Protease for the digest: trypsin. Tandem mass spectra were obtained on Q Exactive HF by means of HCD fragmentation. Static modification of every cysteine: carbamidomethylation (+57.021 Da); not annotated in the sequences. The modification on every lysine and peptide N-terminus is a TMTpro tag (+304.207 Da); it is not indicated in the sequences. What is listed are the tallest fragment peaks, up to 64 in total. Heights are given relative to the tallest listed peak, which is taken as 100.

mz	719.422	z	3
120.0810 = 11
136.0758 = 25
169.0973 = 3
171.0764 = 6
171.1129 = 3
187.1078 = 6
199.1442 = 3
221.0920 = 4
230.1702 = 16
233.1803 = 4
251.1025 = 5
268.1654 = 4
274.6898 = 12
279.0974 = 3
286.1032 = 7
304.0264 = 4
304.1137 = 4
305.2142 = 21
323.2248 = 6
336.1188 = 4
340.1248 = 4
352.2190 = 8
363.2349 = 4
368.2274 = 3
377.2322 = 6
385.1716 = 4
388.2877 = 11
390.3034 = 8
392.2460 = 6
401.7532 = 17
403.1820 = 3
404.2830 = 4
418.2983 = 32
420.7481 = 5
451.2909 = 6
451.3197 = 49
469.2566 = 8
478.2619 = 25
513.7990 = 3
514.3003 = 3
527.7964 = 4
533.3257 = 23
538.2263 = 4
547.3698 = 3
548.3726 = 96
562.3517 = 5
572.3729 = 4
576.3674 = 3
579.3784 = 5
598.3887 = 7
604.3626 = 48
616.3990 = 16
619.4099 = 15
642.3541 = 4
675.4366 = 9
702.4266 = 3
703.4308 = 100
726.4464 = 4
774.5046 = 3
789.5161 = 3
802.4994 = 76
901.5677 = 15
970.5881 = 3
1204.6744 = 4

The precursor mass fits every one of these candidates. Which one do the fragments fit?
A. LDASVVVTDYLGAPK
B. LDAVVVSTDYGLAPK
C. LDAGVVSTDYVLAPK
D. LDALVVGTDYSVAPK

B, LDAVVVSTDYGLAPK.

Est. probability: 99%
Labelled peaks:
m/z 136.0758: Imm-Y
m/z 169.0973: internal AP
m/z 171.1129: internal AV
m/z 187.1078: internal VS
m/z 199.1442: internal VV
m/z 221.0920: internal YG
m/z 251.1025: internal DY-28
m/z 274.6898: y2^2
m/z 279.0974: internal DY
m/z 286.1032: internal STD-18
m/z 304.1137: internal STD
m/z 305.2142: whole tag
m/z 336.1188: internal DYG
m/z 390.3034: a1
m/z 403.1820: internal VSTD
m/z 418.2983: b1
m/z 451.3197: y1
m/z 533.3257: b2
m/z 548.3726: y2
m/z 576.3674: a3
m/z 604.3626: b3
m/z 619.4099: y3
m/z 675.4366: a4
m/z 703.4308: b4
m/z 774.5046: a5
m/z 789.5161: y5
m/z 802.4994: b5
m/z 901.5677: b6
m/z 970.5881: b7-18
m/z 1204.6744: b9